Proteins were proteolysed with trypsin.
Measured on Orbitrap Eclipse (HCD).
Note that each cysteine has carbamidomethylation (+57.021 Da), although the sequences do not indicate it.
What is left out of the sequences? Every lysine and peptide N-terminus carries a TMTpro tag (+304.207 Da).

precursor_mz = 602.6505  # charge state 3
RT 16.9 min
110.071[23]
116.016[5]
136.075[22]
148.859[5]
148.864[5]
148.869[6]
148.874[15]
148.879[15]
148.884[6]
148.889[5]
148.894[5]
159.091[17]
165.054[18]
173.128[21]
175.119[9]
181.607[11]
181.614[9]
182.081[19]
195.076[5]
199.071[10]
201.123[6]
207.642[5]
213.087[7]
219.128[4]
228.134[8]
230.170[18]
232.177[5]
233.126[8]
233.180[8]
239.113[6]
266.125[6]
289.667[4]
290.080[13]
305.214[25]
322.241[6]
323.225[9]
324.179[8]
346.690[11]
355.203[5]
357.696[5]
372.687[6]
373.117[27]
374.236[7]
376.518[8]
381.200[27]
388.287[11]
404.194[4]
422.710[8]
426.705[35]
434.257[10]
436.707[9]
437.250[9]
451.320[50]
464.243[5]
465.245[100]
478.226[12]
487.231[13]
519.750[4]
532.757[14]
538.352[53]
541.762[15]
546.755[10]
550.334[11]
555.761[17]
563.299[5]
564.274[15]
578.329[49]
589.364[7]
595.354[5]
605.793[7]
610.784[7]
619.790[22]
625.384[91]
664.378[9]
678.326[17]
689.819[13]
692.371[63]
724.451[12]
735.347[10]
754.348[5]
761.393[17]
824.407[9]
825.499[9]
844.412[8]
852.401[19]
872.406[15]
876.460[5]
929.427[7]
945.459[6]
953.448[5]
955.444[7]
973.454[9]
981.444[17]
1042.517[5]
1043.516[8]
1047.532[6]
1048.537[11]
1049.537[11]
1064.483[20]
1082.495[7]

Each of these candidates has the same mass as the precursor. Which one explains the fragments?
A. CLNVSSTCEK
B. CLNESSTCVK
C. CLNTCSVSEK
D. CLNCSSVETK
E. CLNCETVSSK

Option E, CLNCETVSSK. b and y ions matched in the spectrum: 4 for A, 4 for B, 5 for C, 6 for D and 11 for E.

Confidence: 99%
Annotated peaks:
465.245 b1+
625.384 y3+
692.371 b3+
538.352 y2+
451.320 y1+
578.329 b2+
305.214 whole tag
1064.483 b6-H2O+
852.401 b4+
981.444 b5+
724.451 y4+
550.334 a2+
437.250 a1+
664.378 a3+
824.407 a4+
825.499 y5+
1082.495 b6+
953.448 a5+